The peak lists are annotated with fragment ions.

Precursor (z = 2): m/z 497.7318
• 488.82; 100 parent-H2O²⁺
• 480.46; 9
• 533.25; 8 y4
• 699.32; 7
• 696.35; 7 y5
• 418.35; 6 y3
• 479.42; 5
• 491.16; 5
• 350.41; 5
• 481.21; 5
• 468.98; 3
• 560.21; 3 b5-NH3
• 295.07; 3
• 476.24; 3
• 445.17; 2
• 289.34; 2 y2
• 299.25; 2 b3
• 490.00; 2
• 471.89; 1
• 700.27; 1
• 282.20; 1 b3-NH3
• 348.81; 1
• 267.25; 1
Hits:
1) QGIYDENR (firm, 98%)
Chemical formula: C41H63N13O16
Calculated monoisotopic mass: 993.4516 Da
Backbone bonds with an ion: 4 of 7
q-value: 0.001
Precursor neutral mass: 993.449 Da
Residues whose order the peaks leave open: Q1-I3, N7-R8

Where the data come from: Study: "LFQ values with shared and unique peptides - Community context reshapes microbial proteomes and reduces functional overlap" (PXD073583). Sample details: medium: YCFA medium. For digestion, trypsin was used. How were the ions fragmented? By CID. Fragment tolerance: 0.5 m/z.